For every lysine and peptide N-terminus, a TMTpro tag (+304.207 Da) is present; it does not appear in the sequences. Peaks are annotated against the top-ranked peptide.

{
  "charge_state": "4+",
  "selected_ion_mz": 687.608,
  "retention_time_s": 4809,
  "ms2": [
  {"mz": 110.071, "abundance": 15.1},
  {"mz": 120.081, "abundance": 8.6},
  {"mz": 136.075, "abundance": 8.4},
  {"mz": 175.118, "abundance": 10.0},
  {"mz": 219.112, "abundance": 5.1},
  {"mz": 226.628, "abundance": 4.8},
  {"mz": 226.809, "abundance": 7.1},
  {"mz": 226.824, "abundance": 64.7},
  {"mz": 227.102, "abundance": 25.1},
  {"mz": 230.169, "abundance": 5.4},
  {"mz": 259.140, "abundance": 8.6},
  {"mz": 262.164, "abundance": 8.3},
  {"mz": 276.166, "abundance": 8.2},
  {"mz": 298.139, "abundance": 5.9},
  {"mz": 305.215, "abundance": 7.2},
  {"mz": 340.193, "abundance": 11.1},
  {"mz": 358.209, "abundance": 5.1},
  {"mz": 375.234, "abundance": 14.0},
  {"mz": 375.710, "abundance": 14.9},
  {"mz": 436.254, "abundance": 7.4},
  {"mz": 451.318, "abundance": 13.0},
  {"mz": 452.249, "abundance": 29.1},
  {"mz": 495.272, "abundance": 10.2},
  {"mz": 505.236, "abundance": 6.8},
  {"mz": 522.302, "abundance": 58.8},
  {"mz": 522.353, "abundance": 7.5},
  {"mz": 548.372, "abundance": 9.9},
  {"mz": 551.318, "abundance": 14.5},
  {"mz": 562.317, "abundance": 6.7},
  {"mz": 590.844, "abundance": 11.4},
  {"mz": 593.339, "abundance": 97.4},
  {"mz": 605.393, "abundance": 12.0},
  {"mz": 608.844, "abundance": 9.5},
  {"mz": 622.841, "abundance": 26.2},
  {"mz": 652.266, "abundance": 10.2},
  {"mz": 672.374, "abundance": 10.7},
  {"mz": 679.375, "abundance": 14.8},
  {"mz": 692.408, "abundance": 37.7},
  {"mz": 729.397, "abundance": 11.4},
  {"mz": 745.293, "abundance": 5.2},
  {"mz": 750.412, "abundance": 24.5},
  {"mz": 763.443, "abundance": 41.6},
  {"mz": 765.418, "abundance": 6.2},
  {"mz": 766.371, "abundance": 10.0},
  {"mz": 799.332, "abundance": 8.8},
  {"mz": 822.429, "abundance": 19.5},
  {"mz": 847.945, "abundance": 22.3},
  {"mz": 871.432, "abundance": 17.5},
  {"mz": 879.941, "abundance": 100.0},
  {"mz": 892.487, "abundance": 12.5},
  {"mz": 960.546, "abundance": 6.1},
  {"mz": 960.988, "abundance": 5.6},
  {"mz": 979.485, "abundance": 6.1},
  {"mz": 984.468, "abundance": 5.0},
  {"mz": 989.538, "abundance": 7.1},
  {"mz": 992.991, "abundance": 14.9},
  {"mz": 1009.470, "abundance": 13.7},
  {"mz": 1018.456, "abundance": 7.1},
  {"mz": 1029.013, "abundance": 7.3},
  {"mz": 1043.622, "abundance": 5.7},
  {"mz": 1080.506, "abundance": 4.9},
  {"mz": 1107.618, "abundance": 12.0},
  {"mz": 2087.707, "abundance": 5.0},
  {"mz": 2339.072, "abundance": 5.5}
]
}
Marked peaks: 110.071 = H immonium, 120.081 = F immonium, 175.118 = y1, 219.112 = int AF, 227.102 = int PE, 259.140 = y2-NH3, 276.166 = y2, 298.139 = int PEA, 305.215 = intact tag, 358.209 = y3-NH3, 375.234 = y3, 452.249 = b1, 495.272 = y9^2+, 522.302 = y4, 551.318 = b2, 593.339 = y5, 622.841 = b8^2+, 672.374 = b9^2+, 679.375 = b3, 692.408 = y6, 729.397 = b10^2+, 750.412 = b4, 763.443 = y7, 822.429 = b12^2+, 871.432 = b13-NH3^2+, 879.941 = b13^2+, 892.487 = y8, 960.546 = b6, 984.468 = b15-NH3^2+, 989.538 = y9, 992.991 = b15^2+, 1043.622 = b7-CH4SO, 1107.618 = b7
Best candidate: M(ox)VQAPIFHVNADDPEAVAFVTR
Match confidence: 99%
Modifications: oxidation on M1
Molecular formula: C117[13C]7H192N30[15N]2O36S
Calculated mass: 2746.4073 Da
Bond coverage: 19 of 21
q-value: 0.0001
Observed mass: 2746.403 Da

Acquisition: Enzymatic digestion was performed using trypsin. Instrument: Orbitrap Fusion Lumos.